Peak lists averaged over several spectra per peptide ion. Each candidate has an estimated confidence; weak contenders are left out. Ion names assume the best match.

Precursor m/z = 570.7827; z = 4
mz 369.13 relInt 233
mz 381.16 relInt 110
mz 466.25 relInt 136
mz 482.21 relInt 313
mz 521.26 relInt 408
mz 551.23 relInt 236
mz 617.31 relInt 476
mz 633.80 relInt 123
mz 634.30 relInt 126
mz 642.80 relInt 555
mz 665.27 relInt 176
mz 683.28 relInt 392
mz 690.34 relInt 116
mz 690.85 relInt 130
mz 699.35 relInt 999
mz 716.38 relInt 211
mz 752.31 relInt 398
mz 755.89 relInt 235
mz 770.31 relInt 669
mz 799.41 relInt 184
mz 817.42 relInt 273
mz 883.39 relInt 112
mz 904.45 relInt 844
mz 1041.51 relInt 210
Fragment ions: 369.13: b3, 381.16: GWH internal, 482.21: b4, 521.26: y9^2, 551.23: b5-H2O, 617.31: y5, 633.80: y11-H2O^2, 634.30: y11-H2O^2 M+1, 642.80: y11^2, 665.27: b6-H2O, 683.28: b6, 690.34: y12-H2O^2, 690.85: y12-H2O^2 M+1, 699.35: y12^2, 716.38: y6, 752.31: b7-H2O, 755.89: y13^2, 770.31: b7, 799.41: y14^2, 817.42: y7, 883.39: b8, 904.45: y8, 1041.51: y9
Leading candidate: HAC(+57.02)ISNSIIGWHSTVGQWAR (99%)
Modifications: carbamidomethylation on C3; Chemical formula: C100H150N32O28S; Bond coverage: 11 of 19

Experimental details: Sample from Zea mays. The spectra were recorded with CID fragmentation.